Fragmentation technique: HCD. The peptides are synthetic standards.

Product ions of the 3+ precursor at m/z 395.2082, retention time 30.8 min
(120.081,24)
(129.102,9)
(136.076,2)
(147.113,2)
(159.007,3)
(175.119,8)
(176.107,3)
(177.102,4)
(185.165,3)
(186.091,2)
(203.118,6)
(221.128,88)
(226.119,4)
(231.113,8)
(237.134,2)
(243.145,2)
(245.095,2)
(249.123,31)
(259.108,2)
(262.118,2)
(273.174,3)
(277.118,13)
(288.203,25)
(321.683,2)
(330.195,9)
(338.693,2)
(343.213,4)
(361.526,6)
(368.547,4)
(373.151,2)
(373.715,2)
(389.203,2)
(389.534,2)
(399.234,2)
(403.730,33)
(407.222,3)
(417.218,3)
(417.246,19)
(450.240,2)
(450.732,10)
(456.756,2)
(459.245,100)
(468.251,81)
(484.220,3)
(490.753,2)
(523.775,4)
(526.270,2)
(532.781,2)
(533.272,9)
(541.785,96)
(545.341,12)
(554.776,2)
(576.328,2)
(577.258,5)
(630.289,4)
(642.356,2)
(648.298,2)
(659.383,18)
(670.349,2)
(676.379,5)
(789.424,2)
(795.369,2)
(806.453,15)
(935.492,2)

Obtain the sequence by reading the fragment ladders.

The precursor appears at m/z 395.2082 with charge 3+; its neutral mass is 1182.603 Da.

y ladder (C-terminus first), start = water + proton (19.018):
y1 175.119: +156.101 = R
y2 288.203: +113.084 = L/I
y3 417.246: +129.043 = E
y4 545.341: +128.095 = K
y5 659.383: +114.042 = N
y6 806.453: +147.070 = F
y7 935.492: +129.039 = E
Whole peptide (MH+) minus the last y ion: 248.12 = a gap that may be F + T (this step gives no order)

From these steps alone: {248.12}EFNKELR. I and L are not distinguished.

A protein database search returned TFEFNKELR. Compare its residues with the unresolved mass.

- TF: calculated 248.116, observed 248.12
Peptide mass: 1182.603 Da (calculated).

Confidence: 99%
Fragment matches: Imm-F = 120.081; y(1) = 175.119; a(2) = 221.128; b(2)-H2O = 231.113; NK internal = 243.145; b(2) = 249.123; FE-H2O internal = 259.108; FN internal = 262.118; y(4)^2 = 273.174; FE internal = 277.118; y(2) = 288.203; y(5)-NH3^2 = 321.683; y(5)^2 = 330.195; y(8)^3 = 361.526; prec-H2O^3 = 389.203; prec-NH3^3 = 389.534; y(3)-H2O = 399.234; y(6)^2 = 403.730; y(3) = 417.246; y(7)-H2O^2 = 459.245; y(7)^2 = 468.251; y(8)-H2O^2 = 532.781; y(8)-NH3^2 = 533.272; y(8)^2 = 541.785; y(4) = 545.341; y(5)-NH3 = 642.356; y(5) = 659.383; y(6)-NH3 = 789.424; y(6) = 806.453; y(7) = 935.492